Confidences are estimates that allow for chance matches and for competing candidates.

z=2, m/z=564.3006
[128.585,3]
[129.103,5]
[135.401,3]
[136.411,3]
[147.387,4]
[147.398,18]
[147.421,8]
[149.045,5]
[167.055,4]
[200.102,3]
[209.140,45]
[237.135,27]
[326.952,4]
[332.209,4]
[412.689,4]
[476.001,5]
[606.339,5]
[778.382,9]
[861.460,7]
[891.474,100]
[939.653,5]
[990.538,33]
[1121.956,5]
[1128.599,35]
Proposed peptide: HVLQQPYSR
Posterior probability: 0.99
Matched intensity: 65%
Stretches of unproven order: P6-R9
Peak annotations:
[128.585,3] (unknown)
[129.103,5] (unknown)
[135.401,3] (unknown)
[136.411,3] (unknown)
[147.387,4] (unknown)
[147.398,18] (unknown)
[147.421,8] (unknown)
[149.045,5] (unknown)
[167.055,4] (unknown)
[200.102,3] (unknown)
[209.140,45] (a2)
[237.135,27] (b2)
[326.952,4] (unknown)
[332.209,4] (b3-H2O)
[412.689,4] (unknown)
[476.001,5] (unknown)
[606.339,5] (b5)
[778.382,9] (y6)
[861.460,7] (unknown)
[891.474,100] (y7)
[939.653,5] (unknown)
[990.538,33] (y8)
[1121.956,5] (unknown)
[1128.599,35] (unknown)

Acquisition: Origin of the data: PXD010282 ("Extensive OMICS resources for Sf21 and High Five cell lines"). Species in the dataset: Spodoptera frugiperda and Trichoplusia ni. The protein sample was treated with trypsin for digestion. Processing: isotope clusters collapsed and converted to charge 1; other peaks left as measured.